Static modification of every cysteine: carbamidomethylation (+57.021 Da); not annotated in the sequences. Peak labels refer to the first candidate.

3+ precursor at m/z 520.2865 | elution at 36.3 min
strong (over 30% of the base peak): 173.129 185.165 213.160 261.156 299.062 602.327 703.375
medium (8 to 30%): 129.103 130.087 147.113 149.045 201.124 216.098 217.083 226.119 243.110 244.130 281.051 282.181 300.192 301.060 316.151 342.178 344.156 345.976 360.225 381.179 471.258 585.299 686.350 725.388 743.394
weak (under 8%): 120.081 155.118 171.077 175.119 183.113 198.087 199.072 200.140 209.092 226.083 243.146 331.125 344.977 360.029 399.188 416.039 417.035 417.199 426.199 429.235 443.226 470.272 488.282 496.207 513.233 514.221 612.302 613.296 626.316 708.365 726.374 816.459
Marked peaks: {"y1": 147.113, "y2": 261.156, "y3": 360.225, "y4": 488.282, "y5": 602.327, "y6": 703.375, "y7": 816.459, "b2": 213.160, "b3": 300.192, "b7": 743.394, "y1-H2O": 129.103, "y1-NH3": 130.087, "y2-H2O": 243.146, "y2-NH3": 244.130, "y4-H2O": 470.272, "y4-NH3": 471.258, "y5-NH3": 585.299, "y6-NH3": 686.350, "b3-H2O": 282.181, "b7-H2O": 725.388, "b7-NH3": 726.374, "a2": 185.165, "int. LS-CO": 173.129, "int. LS-H2O": 183.113, "int. TN-H2O": 198.087, "int. DT-H2O": 199.072, "int. LS": 201.124, "int. TN": 216.098, "int. DT": 217.083, "int. NQ": 243.110, "int. SLD": 316.151, "int. DTN": 331.125, "int. NQV": 342.178, "int. TNQ": 344.156, "int. SLDT": 417.199, "int. LSLD": 429.235, "int. NITN": 443.226}
Possible peptides:
#1 VLSLDTNITNQVNK | 0.99
Modifications: none
Elemental formula: C66H115N19O24
Mass error: +0.9 ppm
Taxon: Homo sapiens

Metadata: Species sampled: Homo sapiens. The protease here was trypsin. Dissociation method: HCD.